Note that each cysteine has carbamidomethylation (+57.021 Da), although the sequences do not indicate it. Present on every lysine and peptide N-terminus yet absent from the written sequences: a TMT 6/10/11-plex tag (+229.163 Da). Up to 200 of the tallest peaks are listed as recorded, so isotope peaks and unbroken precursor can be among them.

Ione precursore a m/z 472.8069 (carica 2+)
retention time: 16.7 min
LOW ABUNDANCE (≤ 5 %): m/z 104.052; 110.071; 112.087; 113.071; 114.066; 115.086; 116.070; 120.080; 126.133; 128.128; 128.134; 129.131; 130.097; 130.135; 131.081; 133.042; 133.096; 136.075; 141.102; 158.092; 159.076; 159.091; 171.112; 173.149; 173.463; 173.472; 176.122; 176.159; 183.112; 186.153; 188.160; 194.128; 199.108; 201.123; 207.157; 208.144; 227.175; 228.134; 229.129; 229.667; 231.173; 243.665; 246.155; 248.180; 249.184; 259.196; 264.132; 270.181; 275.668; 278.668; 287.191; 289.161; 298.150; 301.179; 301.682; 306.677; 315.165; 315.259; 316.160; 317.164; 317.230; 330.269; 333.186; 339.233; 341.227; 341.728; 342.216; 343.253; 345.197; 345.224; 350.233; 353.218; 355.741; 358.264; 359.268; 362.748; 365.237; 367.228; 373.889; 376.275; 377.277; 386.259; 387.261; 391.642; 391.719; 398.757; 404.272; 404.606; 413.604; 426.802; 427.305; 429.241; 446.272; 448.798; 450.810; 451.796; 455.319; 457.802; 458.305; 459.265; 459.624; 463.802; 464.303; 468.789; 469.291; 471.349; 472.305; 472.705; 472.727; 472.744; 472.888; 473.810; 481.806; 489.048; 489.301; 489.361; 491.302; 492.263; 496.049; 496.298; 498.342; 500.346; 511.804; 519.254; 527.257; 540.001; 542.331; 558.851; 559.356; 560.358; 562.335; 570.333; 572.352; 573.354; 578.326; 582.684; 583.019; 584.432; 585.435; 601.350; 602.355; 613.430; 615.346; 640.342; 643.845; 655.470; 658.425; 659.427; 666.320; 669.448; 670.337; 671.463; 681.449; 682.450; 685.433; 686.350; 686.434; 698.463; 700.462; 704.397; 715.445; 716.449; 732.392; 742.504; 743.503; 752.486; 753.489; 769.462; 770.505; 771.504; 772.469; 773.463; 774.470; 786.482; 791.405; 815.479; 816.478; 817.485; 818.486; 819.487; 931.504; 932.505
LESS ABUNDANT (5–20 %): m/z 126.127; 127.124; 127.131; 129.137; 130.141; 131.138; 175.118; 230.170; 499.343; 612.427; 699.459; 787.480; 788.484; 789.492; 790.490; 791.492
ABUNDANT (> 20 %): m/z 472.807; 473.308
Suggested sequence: GVLLSAR
How sure: near certain, 99%
Modified residues: only the fixed ones
Molecular formula: C39[13C]4H78N11[15N]O11
Mass error: -2.7 ppm
Explained intensity: 70%
Backbone bonds with an ion: 6 of 6
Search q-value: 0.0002
Organism: Chaetomium thermophilum
Peak annotations: 112.087 is R-NH3 immonium, 126.127 is reporter, 126.133 is reporter, 127.124 is reporter, 127.131 is reporter, 128.128 is reporter, 128.134 is reporter, 129.131 is reporter, 129.137 is reporter, 130.135 is reporter, 130.141 is reporter, 131.081 is int(SA-CO), 131.138 is reporter, 158.092 is y1-NH3, 159.076 is int(SA), 175.118 is y1, 176.122 is y1 13C, 183.112 is int(LS-H2O), 201.123 is int(LS), 227.175 is int(LL), 229.129 is y2-NH3, 230.170 is tag ion, 231.173 is tag ion 13C, 246.155 is y2, 259.196 is a1, 287.191 is b1, 316.160 is y3-NH3, 317.164 is y3-NH3 13C, 333.186 is y3, 358.264 is a2, 359.268 is a2 13C, 386.259 is b2, 387.261 is b2 13C, 429.241 is y4-NH3, 446.272 is y4, 463.802 is parent-H2O^2, 464.303 is parent-H2O^2 13C, 472.807 is parent^2, 473.308 is parent^2 13C, 473.810 is parent^2 13C2, 499.343 is b3, 500.346 is b3 13C, 542.331 is y5-NH3, 559.356 is y5, 560.358 is y5 13C, 584.432 is a4, 585.435 is a4 13C, 612.427 is b4, 613.430 is b4 13C, 658.425 is y6, 659.427 is y6 13C, 671.463 is a5, 681.449 is b5-H2O, 682.450 is b5-H2O 13C, 699.459 is b5, 700.462 is b5 13C, 752.486 is b6-H2O, 753.489 is b6-H2O 13C

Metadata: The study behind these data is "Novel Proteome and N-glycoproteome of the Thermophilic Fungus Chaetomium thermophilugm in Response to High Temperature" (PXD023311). The biological material was derived from Thermochaetoides thermophila. Sample details: strain: CGMCC 3.17990; material: mycelium; medium: CCM medium; time: 3 days growth; temperature: 30, 50 and 55 °C mixed in one TMT set; fraction: 14. The digestion used trypsin. Mass spectrometer: Q Exactive Plus. Fragmentation method: HCD.